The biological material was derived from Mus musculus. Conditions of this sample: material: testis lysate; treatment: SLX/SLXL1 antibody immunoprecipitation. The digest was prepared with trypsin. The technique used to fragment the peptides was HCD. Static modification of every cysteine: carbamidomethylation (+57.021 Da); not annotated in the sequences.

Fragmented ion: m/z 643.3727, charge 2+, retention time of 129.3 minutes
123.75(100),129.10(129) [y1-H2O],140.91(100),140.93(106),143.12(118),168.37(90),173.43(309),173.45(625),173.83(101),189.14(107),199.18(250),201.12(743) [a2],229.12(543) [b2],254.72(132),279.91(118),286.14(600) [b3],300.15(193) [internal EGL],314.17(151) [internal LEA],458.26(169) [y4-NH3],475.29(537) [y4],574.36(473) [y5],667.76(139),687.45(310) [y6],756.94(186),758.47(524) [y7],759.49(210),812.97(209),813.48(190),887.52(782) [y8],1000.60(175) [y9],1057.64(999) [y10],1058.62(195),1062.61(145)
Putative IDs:
#1 VEGLEALVNLTK, 99%
Mods: none
Calculated monoisotopic mass: 1284.7289 Da
Share of listed intensity explained: 65%
Bonds covered: 7 of 11
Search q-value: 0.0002
Protein: Leucine-rich repeat and coiled-coil domain-containing protein 1 (Lrrcc1, Q69ZB0)
Residues: 97-108
Neutral mass: 1284.731 Da